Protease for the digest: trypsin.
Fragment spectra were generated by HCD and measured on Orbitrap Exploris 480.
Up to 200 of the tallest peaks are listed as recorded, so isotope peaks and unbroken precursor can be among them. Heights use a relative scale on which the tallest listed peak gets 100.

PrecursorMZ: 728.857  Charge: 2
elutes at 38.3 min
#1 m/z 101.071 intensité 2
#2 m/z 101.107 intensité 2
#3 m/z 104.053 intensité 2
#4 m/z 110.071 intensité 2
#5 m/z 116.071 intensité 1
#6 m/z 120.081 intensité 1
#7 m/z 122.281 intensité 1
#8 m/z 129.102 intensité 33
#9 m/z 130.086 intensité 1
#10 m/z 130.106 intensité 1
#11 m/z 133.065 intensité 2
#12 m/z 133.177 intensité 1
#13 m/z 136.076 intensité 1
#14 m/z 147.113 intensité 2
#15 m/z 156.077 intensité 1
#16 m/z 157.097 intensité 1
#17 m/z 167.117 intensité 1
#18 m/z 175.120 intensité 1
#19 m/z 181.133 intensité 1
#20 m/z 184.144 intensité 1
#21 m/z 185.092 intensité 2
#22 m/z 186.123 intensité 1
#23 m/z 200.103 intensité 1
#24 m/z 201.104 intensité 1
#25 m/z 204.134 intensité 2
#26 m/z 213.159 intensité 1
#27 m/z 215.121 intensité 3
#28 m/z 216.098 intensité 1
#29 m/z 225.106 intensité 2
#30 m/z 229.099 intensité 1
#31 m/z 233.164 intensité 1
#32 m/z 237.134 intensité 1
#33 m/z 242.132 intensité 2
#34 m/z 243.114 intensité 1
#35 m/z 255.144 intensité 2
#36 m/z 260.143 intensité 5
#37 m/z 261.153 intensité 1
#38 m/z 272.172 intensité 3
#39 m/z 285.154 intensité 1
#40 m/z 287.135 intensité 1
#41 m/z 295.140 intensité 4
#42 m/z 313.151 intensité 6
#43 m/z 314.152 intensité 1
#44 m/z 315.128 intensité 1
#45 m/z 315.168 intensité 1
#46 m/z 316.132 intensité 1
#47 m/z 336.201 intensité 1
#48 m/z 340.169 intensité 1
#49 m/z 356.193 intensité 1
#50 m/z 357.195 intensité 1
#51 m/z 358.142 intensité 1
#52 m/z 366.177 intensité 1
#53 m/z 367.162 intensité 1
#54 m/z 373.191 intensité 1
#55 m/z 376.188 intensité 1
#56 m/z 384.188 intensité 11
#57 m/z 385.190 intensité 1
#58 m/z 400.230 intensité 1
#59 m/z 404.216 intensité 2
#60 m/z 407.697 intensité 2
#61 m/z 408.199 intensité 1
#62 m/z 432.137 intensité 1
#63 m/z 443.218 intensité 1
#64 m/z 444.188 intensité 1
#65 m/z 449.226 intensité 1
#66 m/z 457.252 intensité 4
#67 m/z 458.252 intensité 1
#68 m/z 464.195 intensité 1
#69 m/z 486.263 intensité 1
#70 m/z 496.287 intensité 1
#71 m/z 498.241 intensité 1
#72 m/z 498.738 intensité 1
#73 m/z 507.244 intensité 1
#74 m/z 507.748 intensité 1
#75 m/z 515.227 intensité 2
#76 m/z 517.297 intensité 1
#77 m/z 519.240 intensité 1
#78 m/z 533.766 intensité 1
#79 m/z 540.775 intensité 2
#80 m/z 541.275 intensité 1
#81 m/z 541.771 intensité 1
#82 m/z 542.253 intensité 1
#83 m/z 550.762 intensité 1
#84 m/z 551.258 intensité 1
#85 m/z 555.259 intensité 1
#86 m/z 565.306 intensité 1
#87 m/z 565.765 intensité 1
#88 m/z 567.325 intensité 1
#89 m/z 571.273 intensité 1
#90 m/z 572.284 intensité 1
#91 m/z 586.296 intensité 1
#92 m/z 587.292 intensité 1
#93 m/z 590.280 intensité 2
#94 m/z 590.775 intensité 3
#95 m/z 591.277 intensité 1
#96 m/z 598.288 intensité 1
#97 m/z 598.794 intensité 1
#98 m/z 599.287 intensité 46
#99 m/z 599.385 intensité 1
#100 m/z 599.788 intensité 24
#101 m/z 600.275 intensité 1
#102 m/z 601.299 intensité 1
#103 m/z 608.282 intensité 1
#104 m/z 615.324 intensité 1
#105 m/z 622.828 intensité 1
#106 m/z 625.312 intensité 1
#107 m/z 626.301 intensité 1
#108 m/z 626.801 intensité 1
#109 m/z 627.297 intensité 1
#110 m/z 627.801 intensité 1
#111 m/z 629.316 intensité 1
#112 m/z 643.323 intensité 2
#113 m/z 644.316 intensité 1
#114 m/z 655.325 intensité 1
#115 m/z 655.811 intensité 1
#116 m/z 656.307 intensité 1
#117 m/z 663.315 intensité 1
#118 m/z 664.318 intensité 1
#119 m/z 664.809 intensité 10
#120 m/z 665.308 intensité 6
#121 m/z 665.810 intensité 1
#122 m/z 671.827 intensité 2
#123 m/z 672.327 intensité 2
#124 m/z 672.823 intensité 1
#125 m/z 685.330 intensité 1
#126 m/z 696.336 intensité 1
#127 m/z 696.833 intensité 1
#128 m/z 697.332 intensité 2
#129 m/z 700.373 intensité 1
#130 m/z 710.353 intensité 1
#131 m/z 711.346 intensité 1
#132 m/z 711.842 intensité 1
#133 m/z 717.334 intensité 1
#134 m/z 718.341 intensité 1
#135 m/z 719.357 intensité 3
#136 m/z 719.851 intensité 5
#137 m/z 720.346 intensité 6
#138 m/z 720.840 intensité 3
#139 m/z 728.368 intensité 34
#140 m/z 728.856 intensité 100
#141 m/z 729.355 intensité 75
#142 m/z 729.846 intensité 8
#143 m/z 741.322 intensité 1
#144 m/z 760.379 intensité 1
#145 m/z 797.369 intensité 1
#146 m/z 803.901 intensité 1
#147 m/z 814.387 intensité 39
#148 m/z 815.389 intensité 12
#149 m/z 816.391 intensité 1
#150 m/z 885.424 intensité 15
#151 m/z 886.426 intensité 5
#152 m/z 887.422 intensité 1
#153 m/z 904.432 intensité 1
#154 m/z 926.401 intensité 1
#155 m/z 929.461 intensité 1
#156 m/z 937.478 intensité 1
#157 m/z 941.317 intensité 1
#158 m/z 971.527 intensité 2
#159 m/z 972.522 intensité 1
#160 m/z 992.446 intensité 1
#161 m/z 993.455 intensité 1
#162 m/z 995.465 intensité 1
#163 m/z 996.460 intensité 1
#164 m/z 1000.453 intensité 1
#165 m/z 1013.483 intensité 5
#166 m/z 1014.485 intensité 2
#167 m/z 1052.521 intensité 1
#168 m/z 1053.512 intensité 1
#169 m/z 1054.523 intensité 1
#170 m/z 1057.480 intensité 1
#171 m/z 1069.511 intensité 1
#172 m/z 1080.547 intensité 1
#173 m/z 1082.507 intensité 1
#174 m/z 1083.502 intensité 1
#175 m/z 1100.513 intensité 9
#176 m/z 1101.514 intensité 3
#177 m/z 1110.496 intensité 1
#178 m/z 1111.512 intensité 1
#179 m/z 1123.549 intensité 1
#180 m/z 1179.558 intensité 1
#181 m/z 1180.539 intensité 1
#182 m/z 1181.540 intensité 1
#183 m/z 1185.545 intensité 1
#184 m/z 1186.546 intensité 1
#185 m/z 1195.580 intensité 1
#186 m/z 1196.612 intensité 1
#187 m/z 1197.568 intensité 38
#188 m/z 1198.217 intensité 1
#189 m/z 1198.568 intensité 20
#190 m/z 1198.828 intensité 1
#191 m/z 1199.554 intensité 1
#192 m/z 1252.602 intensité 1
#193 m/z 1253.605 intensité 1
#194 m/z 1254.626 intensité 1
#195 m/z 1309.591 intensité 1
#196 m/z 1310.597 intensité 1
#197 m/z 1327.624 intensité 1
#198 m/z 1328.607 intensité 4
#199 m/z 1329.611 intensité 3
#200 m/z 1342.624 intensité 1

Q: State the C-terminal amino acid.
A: Arginine, symbol R.

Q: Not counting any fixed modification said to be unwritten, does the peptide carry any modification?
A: No modifications to list.

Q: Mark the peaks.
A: 175.120 is y1, 272.172 is y2, 400.230 is y3, 457.252 is y4, 586.296 is y5, 717.334 is y6, 814.387 is y7, 407.697 is y7^2, 885.424 is y8, 443.218 is y8^2, 1013.483 is y9, 507.244 is y9^2, 1100.513 is y10, 550.762 is y10^2, 1197.568 is y11, 599.287 is y11^2, 1328.607 is y12, 664.809 is y12^2, 260.143 is b2, 572.284 is b5, 643.323 is b6, 1000.453 is b9, 1057.480 is b10, 1185.545 is b11, 255.144 is y2-NH3, 995.465 is y9-H2O, 996.460 is y9-NH3, 498.241 is y9-H2O^2, 1082.507 is y10-H2O, 542.253 is y10-NH3^2, 1179.558 is y11-H2O, 1180.539 is y11-NH3, 590.280 is y11-H2O^2, 590.775 is y11-NH3^2, 1310.597 is y12-H2O, 242.132 is b2-H2O, 243.114 is b2-NH3, 340.169 is b3-NH3, 555.259 is b5-NH3, 625.312 is b6-H2O, 626.301 is b6-NH3, 101.107 is a1, 615.324 is a6, 719.851 is prec-H2O^2, 720.346 is prec-NH3^2, 728.856 is prec^2, 157.097 is int. PS-CO, 185.092 is int. PS, 200.103 is int. QA, 201.104 is int. MP-CO, 216.098 is int. SQ, 229.099 is int. MP, 287.135 is int. SQA, 295.140 is int. PSQ-H2O, 313.151 is int. PSQ, 315.128 is int. EGQ, 316.132 is int. MPS, 358.142 is int. PME, 384.188 is int. PSQA, 444.188 is int. MPSQ, 101.071 is imm. Q, 104.053 is imm. M, 314.152 is int. PSQ M+1, 385.190 is int. PSQA M+1, 408.199 is y7^2 M+1, 458.252 is y4 M+1, 498.738 is y9-H2O^2 M+1, 507.748 is y9^2 M+1, 551.258 is y10^2 M+1, 591.277 is y11-NH3^2 M+1, 599.788 is y11^2 M+1, 665.308 is y12^2 M+1, 665.810 is y12^2 M+2, 718.341 is y6 M+1, 729.355 is prec^2 M+1, 815.389 is y7 M+1, 816.391 is y7 M+2, 886.426 is y8 M+1, 887.422 is y8 M+2, 1014.485 is y9 M+1, 1101.514 is y10 M+1, 1181.540 is y11-NH3 M+1, 1186.546 is b11 M+1, 1198.568 is y11 M+1, 1329.611 is y12 M+1

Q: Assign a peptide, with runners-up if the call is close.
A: KMPSQAPMEGQPR
Est. probability: 0.99

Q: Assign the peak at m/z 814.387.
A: The peak at m/z 814.387 is assigned to y7, which represents the last 7 residues (PMEGQPR), charge 1+.